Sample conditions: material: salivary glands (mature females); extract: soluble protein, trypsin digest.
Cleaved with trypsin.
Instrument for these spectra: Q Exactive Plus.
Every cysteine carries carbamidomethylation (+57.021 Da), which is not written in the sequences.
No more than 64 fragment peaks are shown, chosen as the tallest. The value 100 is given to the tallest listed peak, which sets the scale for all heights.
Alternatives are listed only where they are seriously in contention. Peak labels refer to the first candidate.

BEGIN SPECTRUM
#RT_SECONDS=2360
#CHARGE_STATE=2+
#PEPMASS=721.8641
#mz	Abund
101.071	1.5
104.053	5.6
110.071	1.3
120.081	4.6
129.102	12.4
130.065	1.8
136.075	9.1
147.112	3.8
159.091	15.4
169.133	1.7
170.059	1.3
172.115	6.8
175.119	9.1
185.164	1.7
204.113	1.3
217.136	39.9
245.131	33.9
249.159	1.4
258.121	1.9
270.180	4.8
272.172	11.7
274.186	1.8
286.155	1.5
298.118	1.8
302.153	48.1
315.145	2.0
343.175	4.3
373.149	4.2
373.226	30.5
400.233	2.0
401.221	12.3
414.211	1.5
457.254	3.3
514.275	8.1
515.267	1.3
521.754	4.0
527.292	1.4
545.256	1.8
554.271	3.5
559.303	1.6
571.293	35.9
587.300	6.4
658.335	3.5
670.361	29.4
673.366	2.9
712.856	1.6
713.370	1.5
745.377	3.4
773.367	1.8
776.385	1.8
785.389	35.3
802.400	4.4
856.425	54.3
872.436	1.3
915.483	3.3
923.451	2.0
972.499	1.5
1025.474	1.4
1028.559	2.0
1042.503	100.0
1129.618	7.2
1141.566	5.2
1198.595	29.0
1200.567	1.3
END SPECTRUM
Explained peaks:
* 104.053 = immonium M
* 159.091 = immonium W
* 175.119 = y1
* 217.136 = a2
* 245.131 = b2
* 258.121 = WA internal
* 270.180 = LGV internal
* 286.155 = VW internal
* 302.153 = b3
* 343.175 = GVW internal
* 373.149 = WAD internal
* 373.226 = a4
* 400.233 = y4
* 401.221 = b4
* 414.211 = GVWA internal
* 457.254 = y5
* 514.275 = y6
* 521.754 = y11(2+)
* 554.271 = y7-NH3
* 559.303 = a5
* 571.293 = y7
* 587.300 = b5
* 658.335 = b6
* 670.361 = y8
* 712.856 = precursor-H2O(2+)
* 773.367 = b7
* 785.389 = y9
* 856.425 = y10
* 872.436 = b8
* 1025.474 = b11-H2O
* 1042.503 = y11
* 1141.566 = y12
* 1198.595 = y13
Possible sequences: {"MLGVWADVGGGGPAR": "very high, 99%"}
Modifications: none | Molecular formula: C63H99N19O18S | Precursor mass error: +0.0 ppm | Explained intensity: 84% | Backbone bonds with an ion: 11 of 14 | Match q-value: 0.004 | Observed mass: 1441.714 Da | Termini: one end was not made by the enzyme